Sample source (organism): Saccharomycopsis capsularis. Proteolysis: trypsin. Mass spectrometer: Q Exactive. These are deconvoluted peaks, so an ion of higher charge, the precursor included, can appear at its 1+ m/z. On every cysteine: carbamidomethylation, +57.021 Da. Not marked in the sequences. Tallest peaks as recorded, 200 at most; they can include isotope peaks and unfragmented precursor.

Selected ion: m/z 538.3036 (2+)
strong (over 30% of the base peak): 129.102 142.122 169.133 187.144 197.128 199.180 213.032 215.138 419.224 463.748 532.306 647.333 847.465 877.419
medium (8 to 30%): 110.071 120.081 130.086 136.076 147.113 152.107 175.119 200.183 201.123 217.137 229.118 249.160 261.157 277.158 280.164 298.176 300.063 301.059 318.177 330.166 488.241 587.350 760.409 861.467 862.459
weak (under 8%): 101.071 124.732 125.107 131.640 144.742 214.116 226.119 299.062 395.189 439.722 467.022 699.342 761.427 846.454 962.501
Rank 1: LTTIDITGNK - confident
Modifications: none
Precursor error: +0.5 ppm
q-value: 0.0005
Fragment ions: a2 at 187.144; y6 at 647.333; y1-H2O at 129.102; b2 at 215.138; b2-H2O at 197.128; y4 at 419.224; y5 at 532.306; y8 at 861.467; y1-NH3 at 130.086; y1 at 147.113; y7 at 760.409; b3-H2O at 298.176; y3 at 318.177; int TID at 330.166; y2 at 261.157; y9 at 962.501